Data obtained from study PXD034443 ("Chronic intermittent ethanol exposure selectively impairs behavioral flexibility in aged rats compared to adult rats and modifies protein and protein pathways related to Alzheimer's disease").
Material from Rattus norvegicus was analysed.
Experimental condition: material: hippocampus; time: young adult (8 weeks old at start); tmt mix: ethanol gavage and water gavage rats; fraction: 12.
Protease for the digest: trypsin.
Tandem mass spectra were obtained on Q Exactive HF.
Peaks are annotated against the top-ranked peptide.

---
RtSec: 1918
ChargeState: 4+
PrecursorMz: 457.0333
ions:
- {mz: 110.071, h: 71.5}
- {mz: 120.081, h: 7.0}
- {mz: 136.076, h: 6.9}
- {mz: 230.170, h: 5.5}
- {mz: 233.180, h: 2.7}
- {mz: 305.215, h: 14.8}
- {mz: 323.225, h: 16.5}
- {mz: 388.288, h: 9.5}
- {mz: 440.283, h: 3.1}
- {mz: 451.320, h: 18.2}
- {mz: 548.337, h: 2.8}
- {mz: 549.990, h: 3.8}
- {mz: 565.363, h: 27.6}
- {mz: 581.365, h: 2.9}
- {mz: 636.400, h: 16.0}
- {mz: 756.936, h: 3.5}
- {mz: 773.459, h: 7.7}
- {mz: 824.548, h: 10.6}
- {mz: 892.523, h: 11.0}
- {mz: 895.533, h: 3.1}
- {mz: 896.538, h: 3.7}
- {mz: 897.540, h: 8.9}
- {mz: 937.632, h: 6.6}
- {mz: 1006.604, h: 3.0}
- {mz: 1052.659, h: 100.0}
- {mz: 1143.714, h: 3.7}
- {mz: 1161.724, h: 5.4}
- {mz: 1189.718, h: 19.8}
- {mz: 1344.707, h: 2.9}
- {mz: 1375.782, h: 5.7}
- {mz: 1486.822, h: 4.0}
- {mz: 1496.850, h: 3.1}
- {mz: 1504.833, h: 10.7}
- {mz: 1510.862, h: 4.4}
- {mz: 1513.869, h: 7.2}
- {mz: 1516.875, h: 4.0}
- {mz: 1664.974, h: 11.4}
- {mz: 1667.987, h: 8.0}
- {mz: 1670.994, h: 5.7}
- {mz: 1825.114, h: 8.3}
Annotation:
y(1)+ +K[+304.2071]: 451.320
y(2)+ +N: 565.363
y(3)+ +A: 636.400
y(4)+ +H: 773.459
b(2)+ +[+304.2071]-SK[+304.2071]: 824.548
b(3)+ +L: 937.632
b(4)+ +D: 1052.659
b(5)+ +H: 1189.718
y(2)-NH3+: 548.337
a(5)+: 1161.724
precursor+: 1825.114
immonium H: 110.071
tag ion: 305.215
Sequence: [+304.2071]-SK[+304.2071]LDHANK[+304.2071] (0.99)
Modifications: a TMTpro tag on the N-terminus, a TMTpro tag on K2 and a TMTpro tag on K8; Chemical formula: C62[13C]21H140N16[15N]6O22; Bond coverage: 6 of 7; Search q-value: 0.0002; Neutral mass: 1824.104 Da; Residues the ladder does not order: S1-K2